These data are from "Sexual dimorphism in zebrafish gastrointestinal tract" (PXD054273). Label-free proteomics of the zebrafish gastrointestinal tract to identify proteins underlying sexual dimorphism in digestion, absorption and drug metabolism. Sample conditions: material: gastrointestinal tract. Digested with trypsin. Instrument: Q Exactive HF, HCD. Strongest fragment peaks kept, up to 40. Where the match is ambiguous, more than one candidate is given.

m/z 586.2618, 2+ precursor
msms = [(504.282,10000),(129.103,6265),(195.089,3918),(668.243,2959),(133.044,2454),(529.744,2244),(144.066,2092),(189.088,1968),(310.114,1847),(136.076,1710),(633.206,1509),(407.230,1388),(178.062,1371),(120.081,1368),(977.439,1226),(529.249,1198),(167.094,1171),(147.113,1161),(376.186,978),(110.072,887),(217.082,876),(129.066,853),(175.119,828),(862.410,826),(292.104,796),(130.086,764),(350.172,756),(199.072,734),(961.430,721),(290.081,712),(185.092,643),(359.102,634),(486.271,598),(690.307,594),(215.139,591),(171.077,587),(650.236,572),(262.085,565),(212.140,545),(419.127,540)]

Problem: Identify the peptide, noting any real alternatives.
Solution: {"GHDWGDPPYK": 0.99}

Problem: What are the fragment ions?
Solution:
ion	m/z
H immonium	110.07
y1-H2O	129.10
y1-NH3	130.09
Y immonium	136.08
y1	147.11
a2	167.09
b2	195.09
b3-H2O	292.10
b3	310.11
y3	407.23
y4-H2O	486.27
y4	504.28
b6-H2O	650.24
b6	668.24
y7	862.41
y8	977.44